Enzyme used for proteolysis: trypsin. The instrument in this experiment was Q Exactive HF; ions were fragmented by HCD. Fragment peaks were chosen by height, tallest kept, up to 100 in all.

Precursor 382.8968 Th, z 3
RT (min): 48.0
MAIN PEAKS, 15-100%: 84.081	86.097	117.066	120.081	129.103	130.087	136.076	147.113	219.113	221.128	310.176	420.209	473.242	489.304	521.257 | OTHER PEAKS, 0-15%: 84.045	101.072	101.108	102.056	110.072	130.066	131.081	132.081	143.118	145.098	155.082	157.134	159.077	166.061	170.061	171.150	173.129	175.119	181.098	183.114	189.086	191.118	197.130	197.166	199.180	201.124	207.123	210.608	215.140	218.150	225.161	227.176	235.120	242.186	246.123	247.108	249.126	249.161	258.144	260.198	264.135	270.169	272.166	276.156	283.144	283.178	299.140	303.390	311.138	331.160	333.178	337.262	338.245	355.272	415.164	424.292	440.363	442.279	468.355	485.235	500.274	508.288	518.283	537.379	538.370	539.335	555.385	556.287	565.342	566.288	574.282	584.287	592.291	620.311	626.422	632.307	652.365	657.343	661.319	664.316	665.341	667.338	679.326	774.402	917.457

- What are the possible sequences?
  KLLLSATSGEK, 99%

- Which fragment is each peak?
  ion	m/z
y1	147.113
y2	276.156
y3	333.178
y4	420.209
y4^2	210.608
y5	521.257
y6	592.291
y7	679.326
b2	242.186
b3	355.272
b4	468.355
b5	555.385
b6	626.422
y1-H2O	129.103
y1-NH3	130.087
y2-H2O	258.144
y2-NH3^2	130.066
y6-H2O	574.282
y7-H2O	661.319
y7-H2O^2	331.160
y8-H2O	774.402
b2-NH3	225.161
b3-H2O	337.262
b3-NH3	338.245
b5-H2O	537.379
a1	101.108
a4	440.363
imm E-H2O	84.045
imm K-NH3	84.081
imm L/I	86.097
imm E	102.056